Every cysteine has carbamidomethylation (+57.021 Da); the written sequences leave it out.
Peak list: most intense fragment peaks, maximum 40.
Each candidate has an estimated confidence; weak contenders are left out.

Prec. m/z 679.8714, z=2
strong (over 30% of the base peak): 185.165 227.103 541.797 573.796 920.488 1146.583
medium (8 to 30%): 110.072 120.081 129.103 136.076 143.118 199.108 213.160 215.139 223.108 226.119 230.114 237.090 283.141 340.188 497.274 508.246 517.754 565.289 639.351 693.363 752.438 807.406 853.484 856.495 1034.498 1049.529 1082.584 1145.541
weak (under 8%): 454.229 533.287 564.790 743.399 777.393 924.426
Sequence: VIPELNGKLTGM[Oxidation]A, secure
Molecular formula: C59H103N15O19S
Theoretical neutral mass: 1357.7275 Da
Precursor error: +0.5 ppm
Intensity explained: 73%
Bond coverage: 7 of 12
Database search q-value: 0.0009
From protein: Glyceraldehyde-3-phosphate dehydrogenase (GAPDH, P04406)
Position in protein: 220-232
Identified fragments:
ion	m/z
a2	185.165
int(PE-CO)	199.108
b2	213.160
int(LT)	215.139
int(PE)	227.103
y3-CH4SO	230.114
y2	237.090
int(IPE)	340.188
int(PELN)	454.229
y5	508.246
y11-CH4SO 2+	541.797
y11-H2O 2+	564.790
y11-NH3 2+	565.289
y11 2+	573.796
int(PELNGK)	639.351
y7	693.363
y8	807.406
y9-CH4SO	856.495
y9	920.488
y10	1049.529
y11-CH4SO	1082.584
y11	1146.583

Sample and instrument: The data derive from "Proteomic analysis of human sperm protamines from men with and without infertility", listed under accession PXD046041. Sample source (organism): Homo sapiens. Recorded for this sample: material: sperm; extract: acid-extracted protamines, gel bands of protamine 1 and 2. The protease used was trypsin. Instrument for these spectra: Orbitrap Fusion Lumos.